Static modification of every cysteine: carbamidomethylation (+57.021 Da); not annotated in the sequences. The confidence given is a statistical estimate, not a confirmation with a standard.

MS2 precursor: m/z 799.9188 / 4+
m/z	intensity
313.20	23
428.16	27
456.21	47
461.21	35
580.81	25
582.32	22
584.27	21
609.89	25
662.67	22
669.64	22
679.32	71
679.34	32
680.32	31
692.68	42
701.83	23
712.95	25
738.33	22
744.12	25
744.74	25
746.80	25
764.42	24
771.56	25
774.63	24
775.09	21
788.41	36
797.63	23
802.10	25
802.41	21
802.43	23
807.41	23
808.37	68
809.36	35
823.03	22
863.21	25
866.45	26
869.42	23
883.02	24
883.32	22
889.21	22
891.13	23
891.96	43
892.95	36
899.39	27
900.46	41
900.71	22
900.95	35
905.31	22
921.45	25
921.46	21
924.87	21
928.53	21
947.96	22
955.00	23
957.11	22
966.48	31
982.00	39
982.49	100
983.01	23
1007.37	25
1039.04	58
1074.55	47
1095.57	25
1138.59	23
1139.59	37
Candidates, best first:
  NILDIDEKIRSSQSSLYLAELEFENAAK (highly likely)
Modified residues: none
Molecular formula: C140H226N36O49
Share of listed intensity explained: 30%
Bond coverage: 8 of 27
Protein match: ATP synthase subunit b, chloroplastic (atpF, P30393)
Location: 61-88
Residues whose order the peaks leave open: N1-D4, I5-L16, F23-K28
Identified fragments:
* 313.20 = a3
* 456.21 = b4
* 679.32 = y6
* 692.68 = b18(3+) or b12(2+)
* 808.37 = y7
* 809.36 = y7 M+1
* 900.46 = b16(2+)
* 921.45 = y8
* 982.49 = b17(2+)
* 1039.04 = b18(2+)
* 1074.55 = b19(2+)
* 1138.59 = b20(2+)

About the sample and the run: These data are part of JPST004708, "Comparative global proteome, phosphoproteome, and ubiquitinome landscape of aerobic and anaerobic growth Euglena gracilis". Sample source (organism): Euglena gracilis. Sample details: strain: NIES-48; material: cells; treatment: aerobic; medium: nitrogen-free modified Cramer-Myers medium pH 3.5; extract: K-epsilon-GG ubiquitin remnant peptide enrichment; method: timsTOF HT, 60 min gradient, DDA. Protease for the digest: trypsin. Fragment tolerance: 0.5 m/z.